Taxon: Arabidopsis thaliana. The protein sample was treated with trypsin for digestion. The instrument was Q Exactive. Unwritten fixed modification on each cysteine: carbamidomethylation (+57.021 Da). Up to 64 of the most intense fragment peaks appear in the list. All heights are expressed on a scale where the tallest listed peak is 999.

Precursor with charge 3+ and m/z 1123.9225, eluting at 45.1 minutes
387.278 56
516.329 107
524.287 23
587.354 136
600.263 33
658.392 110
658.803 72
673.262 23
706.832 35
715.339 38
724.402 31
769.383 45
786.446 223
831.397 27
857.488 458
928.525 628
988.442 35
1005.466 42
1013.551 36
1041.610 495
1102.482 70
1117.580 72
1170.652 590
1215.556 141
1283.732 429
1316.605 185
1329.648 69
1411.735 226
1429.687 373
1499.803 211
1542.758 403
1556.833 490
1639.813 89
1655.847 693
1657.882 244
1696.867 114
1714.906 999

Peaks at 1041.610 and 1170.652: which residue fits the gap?
Observed difference: 129.042. Matching residue: glutamate (E). Residue mass: 129.043.

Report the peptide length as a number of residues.
33 residues in total.

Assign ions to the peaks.
387.278 = y3+ | 587.354 = y5+ | 600.263 = b12-H2O++ | 658.392 = y6+ | 658.803 = b13++ | 706.832 = b14-NH3++ | 715.339 = b14++ | 786.446 = y7+ | 857.488 = y8+ | 928.525 = y9+ | 1005.466 = b10+ | 1041.610 = y10+ | 1170.652 = y11+ | 1283.732 = y12+ | 1316.605 = b13+ | 1429.687 = b14+ | 1499.803 = y14+ | 1542.758 = b15+ | 1556.833 = y15+ | 1655.847 = b16+ | 1657.882 = y16+ | 1696.867 = y17-H2O+ | 1714.906 = y17+

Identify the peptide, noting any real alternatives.
TISDDSSGNKPDVILIGTGSELEIAAQAAEVLR (confidence 99%)

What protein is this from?
Transketolase-1, chloroplastic (TKL-1, Q8RWV0), residues 618 to 650 (not unique: other genes encoding it, 1).

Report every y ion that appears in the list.
y3, y5, y6, y7, y8, y9, y10, y11, y12, y14, y15, y16 and y17.

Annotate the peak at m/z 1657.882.
That's y16+ at m/z 1657.882, in other words the last 16 residues (TGSELEIAAQAAEVLR), charge 1+.